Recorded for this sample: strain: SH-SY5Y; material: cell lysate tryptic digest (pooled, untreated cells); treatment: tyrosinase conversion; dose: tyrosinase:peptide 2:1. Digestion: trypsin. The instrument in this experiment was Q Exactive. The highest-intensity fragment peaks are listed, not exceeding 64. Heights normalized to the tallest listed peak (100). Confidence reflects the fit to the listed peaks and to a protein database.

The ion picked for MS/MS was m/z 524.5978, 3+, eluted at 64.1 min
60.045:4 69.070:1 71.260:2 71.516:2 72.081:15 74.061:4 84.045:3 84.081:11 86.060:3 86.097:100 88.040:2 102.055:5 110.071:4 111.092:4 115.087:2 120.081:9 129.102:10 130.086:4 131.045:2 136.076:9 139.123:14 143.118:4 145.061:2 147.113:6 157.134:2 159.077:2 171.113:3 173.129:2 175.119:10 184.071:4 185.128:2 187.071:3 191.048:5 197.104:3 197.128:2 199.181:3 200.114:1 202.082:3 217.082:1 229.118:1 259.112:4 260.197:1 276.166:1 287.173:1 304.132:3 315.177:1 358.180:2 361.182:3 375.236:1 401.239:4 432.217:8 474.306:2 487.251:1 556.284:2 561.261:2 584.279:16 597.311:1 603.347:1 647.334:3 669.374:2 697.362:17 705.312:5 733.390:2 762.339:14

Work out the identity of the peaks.
60.045: imm(S)
84.045: imm(E-H2O)
86.097: imm(L/I)
102.055: imm(E)
143.118: internal LG-CO
145.061: internal GS
157.134: internal AL-CO
159.077: internal SA
171.113: internal LG
175.119: y1
184.071: internal GGS-H2O
185.128: internal AL
187.071: internal GE
200.114: b1
202.082: internal GGS
217.082: internal ES
361.182: y3
432.217: y4
556.284: a5
561.261: y5
584.279: b5
697.362: b6
705.312: y7
762.339: y8

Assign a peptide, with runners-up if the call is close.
{"[Carbamyl]-RPESALLGGSEAGER": "good"}

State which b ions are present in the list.
b1, b5 and b6.

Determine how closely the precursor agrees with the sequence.
The error is +1.0 ppm relative to the theoretical m/z of 524.5973.

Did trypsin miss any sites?
No missed sites.